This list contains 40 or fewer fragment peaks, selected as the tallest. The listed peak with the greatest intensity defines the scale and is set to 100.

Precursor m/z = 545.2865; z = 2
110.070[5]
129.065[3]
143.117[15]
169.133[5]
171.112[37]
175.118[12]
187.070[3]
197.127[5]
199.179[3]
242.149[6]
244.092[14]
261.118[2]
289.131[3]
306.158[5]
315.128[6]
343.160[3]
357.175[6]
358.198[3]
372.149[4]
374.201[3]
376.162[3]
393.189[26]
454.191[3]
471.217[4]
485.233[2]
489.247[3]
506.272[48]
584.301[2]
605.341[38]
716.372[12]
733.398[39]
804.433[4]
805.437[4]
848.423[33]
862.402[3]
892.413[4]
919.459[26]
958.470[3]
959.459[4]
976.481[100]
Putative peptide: IGADQVLSMR (0.99)
Mods: none
Formula: C45H80N14O15S
Error: -5.9 ppm
Explained intensity: 91%
Cleavages seen: 9 of 9
From protein: Membrane protein insertase YidC (yidC, A5FHA5)
Organism: Flavobacterium johnsoniae
Residues the ladder does not order: none
Peaks accounted for: internal GA 129.065, a2 143.117, b2 171.112, y1 175.118, internal AD 187.070, b3 242.149, internal DQ 244.092, y2-NH3 289.131, y2 306.158, internal ADQ 315.128, internal DQV 343.160, b4 357.175, y6-H2O++ 358.198, internal GADQ 372.149, y3-NH3 376.162, y3 393.189, b5 485.233, y4-NH3 489.247, y4 506.272, b6 584.301, y5 605.341, y6-NH3 716.372, y6 733.398, y7 848.423, y8 919.459, y9-H2O 958.470, y9-NH3 959.459, y9 976.481

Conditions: The sample was obtained from Flavobacterium johnsoniae UW101. Recorded for this sample: strain: UW101; material: soluble fraction; extract: SDS-PAGE gel bands, trypsin digest. Peptides were generated by digestion with trypsin. Instrument: Orbitrap Fusion Lumos.